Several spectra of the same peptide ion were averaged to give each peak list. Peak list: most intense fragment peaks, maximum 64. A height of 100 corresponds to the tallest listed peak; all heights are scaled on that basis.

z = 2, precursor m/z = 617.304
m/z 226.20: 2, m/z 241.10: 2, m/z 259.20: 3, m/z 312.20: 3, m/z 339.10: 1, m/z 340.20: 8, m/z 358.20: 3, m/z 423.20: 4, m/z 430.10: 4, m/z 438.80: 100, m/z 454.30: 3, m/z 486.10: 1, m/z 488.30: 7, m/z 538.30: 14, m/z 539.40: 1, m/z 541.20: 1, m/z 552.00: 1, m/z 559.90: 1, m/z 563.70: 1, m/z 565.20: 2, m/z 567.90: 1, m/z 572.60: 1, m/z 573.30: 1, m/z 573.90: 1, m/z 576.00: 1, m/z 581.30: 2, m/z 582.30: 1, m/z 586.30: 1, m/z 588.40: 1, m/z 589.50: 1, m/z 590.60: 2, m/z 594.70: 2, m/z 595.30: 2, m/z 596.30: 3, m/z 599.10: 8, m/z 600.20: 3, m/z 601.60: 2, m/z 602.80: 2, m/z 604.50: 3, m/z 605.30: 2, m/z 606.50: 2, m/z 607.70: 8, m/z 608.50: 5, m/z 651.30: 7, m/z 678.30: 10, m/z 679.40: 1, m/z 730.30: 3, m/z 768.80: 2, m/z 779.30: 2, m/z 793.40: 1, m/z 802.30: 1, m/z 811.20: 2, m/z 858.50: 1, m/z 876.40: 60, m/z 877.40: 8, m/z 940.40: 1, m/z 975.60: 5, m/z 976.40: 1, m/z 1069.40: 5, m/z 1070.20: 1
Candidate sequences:
* EEVPQLDFEK (0.99)
Mods: none
Elemental formula: C55H84N12O20
Calculated monoisotopic mass: 1232.5925 Da
Bond coverage: 6 of 9
Residues whose order the peaks leave open: F8-K10
Peak labels:
ion	m/z
y3 +FEK	423.20
y4 +D	538.30
y5 +L	651.30
y6 +Q	779.30
y7 +P	876.40
y7++	438.80
y8 +V	975.60
y8++	488.30
b3 +EEV	358.20
b3-H2O	340.20
b5-H2O	565.20
b6-H2O	678.30
b9-H2O	1069.40
y4 iso1	539.40
y7 iso1	877.40
y8 iso1	976.40

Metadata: Sample from Schizosaccharomyces pombe. Ion dissociation was performed by CID. Fragment masses are of low resolution, good to about 0.5 m/z.